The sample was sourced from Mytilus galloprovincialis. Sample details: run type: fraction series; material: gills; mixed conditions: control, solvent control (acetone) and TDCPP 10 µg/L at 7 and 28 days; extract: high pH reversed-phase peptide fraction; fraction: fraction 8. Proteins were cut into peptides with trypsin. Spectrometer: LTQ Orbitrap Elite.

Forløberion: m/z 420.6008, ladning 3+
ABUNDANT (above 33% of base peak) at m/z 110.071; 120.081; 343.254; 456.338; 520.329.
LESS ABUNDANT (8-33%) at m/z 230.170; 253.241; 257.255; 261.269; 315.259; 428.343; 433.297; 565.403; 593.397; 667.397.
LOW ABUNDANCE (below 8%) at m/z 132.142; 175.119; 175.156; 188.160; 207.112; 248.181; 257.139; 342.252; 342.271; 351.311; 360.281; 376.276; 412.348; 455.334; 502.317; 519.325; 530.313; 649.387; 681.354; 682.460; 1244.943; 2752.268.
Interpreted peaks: 110.071 -> imm. H, 456.338 -> b(2), 343.254 -> b(1), 120.081 -> imm. F, 520.329 -> y(3), 230.170 -> whole tag, 433.297 -> y(2), 667.397 -> y(4), 593.397 -> b(3), 315.259 -> a(1), 428.343 -> a(2), 565.403 -> a(3), 376.276 -> y(1), 649.387 -> y(4)-H2O, 502.317 -> y(3)-H2O
Peptide call: [TMT6plex]-LLHFSGK[TMT6plex] (very strong, 99%)
PTMs: a TMT 6/10/11-plex tag on the N-terminus and a TMT 6/10/11-plex tag on K7 | Precursor error: +0.2 ppm | Cleavages seen: 6 of 6 | Protein's organism: Mytilus galloprovincialis